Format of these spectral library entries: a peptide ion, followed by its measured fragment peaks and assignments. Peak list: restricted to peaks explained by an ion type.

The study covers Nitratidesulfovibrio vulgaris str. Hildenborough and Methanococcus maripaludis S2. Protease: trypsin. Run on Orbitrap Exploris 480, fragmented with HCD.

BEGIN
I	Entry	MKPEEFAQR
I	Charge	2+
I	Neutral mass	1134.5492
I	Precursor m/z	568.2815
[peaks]
876.425 ... 999 (y7+)
438.716 ... 334 (y7++)
650.329 ... 128 (y5+)
779.371 ... 95 (y6+)
260.143 ... 82 (b2+)
175.120 ... 56 (y1+)
502.764 ... 55 (y8++)
521.287 ... 54 (y4+)
104.053 ... 45 (imm(M))
417.202 ... 30 (b7++)
243.118 ... 21 (b2-NH3+)
356.147 ... 21 (internal PEE)
859.400 ... 20 (y7-NH3+)
374.214 ... 17 (y3+)
1004.515 ... 15 (y8+)
END
Conf.: 0.90

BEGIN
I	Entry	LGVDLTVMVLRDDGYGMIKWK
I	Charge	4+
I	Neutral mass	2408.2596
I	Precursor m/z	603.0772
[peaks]
856.442 ... 999 (y14++)
956.500 ... 908 (y16++)
129.103 ... 806 (y1-H2O+)
905.976 ... 689 (y15++)
201.124 ... 612 (internal TV)
790.920 ... 503 (y13++)
333.193 ... 392 (y2+)
159.092 ... 379 (imm(W))
272.125 ... 355 (internal GVD)
171.114 ... 321 (b2+)
1070.565 ... 289 (y18++)
741.382 ... 268 (y12++)
173.129 ... 250 (internal TV-CO)
104.053 ... 231 (imm(M))
143.119 ... 207 (a2+)
385.211 ... 204 (b4+)
1013.045 ... 192 (y17++)
229.120 ... 188 (internal DL)
136.076 ... 182 (imm(Y))
312.158 ... 178 (internal DLT-H2O)
330.166 ... 178 (internal DLT)
157.097 ... 164 (internal GV)
461.290 ... 163 (y3+)
215.104 ... 121 (internal VD)
762.432 ... 106 (y6+)
705.413 ... 106 (y5+)
215.140 ... 105 (internal LT)
147.114 ... 105 (y1+)
815.420 ... 104 (b15-H2O++)
574.370 ... 100 (y4+)
END
Conf.: 0.99